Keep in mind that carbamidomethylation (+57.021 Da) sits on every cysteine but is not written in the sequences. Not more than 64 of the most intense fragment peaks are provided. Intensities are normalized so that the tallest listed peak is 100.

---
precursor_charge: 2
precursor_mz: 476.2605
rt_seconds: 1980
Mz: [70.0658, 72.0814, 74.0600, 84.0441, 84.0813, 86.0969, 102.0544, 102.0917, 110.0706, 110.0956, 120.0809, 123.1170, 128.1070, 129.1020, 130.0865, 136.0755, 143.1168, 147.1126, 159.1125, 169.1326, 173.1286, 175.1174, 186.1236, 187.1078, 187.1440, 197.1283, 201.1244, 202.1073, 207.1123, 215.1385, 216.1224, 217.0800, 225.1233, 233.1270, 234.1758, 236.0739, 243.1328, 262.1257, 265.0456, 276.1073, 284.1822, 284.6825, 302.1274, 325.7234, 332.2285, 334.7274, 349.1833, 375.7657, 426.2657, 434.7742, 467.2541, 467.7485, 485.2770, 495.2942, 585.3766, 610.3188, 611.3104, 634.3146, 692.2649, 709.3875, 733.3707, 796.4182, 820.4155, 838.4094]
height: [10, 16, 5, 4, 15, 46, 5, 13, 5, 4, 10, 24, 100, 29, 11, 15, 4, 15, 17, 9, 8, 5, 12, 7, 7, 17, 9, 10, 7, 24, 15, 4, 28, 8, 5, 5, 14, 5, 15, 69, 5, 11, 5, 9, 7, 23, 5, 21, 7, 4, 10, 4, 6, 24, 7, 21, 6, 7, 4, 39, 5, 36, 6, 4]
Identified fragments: y1 +K (147.1126) | y3 +GK (332.2285) | y4 +Y (495.2942) | y5 +D (610.3188) | y6 +V (709.3875) | y7 +S (796.4182) | b2 +[Acetyl]-LS (243.1328) | y1-H2O (129.1020) | y1-NH3 (130.0865) | b2-H2O (225.1233) | a1 (128.1070) | a2 (215.1385) | parent-H2O^2 (467.2541) | parent-NH3^2 (467.7485) | internal SV-CO (159.1125) | internal GK (186.1236) | internal SV (187.1078) | V immonium (72.0814) | K-NH3 immonium (84.0813) | L/I immonium (86.0969) | Y immonium (136.0755)
Candidates:
1. [Acetyl]-LSVDYGKK (confidence 0.85)
Modified residues: acetylation on the N-terminus
Calculated monoisotopic mass: 950.5073 Da
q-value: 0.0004
Residues whose order the peaks leave open: G6-K7

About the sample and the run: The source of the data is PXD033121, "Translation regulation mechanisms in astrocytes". Organism of origin: Mus musculus. Cleaved with trypsin. Fragmentation was carried out by HCD, with Q Exactive HF as the instrument.